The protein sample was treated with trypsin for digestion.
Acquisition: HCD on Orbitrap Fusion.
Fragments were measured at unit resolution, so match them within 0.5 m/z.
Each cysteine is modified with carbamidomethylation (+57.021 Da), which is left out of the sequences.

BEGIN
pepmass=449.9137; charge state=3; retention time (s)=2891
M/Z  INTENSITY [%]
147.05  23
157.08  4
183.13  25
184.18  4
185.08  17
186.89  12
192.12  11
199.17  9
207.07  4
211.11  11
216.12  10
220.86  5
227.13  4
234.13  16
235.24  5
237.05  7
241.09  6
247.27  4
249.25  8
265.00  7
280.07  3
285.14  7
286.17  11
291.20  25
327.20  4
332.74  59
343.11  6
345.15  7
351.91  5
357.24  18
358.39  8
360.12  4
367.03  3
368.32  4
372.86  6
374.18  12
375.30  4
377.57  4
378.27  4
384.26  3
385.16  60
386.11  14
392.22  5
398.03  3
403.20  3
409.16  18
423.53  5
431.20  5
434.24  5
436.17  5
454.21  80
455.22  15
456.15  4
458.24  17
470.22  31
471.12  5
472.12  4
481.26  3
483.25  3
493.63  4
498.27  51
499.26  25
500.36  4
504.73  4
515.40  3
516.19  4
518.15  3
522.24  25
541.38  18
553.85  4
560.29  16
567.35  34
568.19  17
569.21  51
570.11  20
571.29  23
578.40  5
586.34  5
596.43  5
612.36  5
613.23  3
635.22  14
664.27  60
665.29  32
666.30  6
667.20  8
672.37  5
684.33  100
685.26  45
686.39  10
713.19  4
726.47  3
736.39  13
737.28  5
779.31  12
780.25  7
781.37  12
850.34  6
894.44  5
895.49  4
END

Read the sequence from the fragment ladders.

Precursor m/z 449.9137 at 3+ works out to 1346.719 Da neutral mass.

y series, C-terminal residue first, counted from water plus a proton (19.018):
y1 147.05: +128.03 = K/Q
y2 234.13: +87.08 = S
y3 291.20: +57.07 = G
y4 454.21: +163.01 = Y
y5 567.35: +113.14 = L/I
y6 664.27: +96.92 = P
y7 779.31: +115.04 = D
y8 850.34: +71.03 = A
Whole peptide (MH+) minus the last y ion: 497.39 = a gap (residues unknown)

Take a proton (1.007) as the start and read the b series from the N-terminus:
b2 286.17: +285.16 = a gap (could be E + R, or V + W, in either order)
b3 385.16: +98.99 = V
b4 498.27: +113.11 = L/I
b5 569.21: +70.94 = A
b6 684.33: +115.12 = D
b7 781.37: +97.04 = P
b8 894.44: +113.07 = L/I

Result: <gap 285.16>VLADPLYGS(K/Q), incomplete where a mass is shown. L is written for L/I.

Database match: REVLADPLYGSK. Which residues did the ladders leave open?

- RE: calculated 285.144, observed 285.16
Its calculated mass is 1346.719 Da, and the precursor gives 1346.719.

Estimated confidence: 0.99
Peak assignments: 147.05 (y1), 216.12 (y2-H2O), 234.13 (y2), 286.17 (b2), 291.20 (y3), 332.74 (y6++), 357.24 (a3), 385.16 (b3), 386.11 (b3 iso1), 436.17 (y4-H2O), 454.21 (y4), 455.22 (y4 iso1), 481.26 (b4-NH3), 498.27 (b4), 567.35 (y5), 568.19 (y5 iso1), 569.21 (b5), 570.11 (b5 iso1), 664.27 (y6), 665.29 (y6 iso1), 684.33 (b6), 685.26 (b6 iso1), 779.31 (y7), 780.25 (y7 iso1), 781.37 (b7), 850.34 (y8), 894.44 (b8)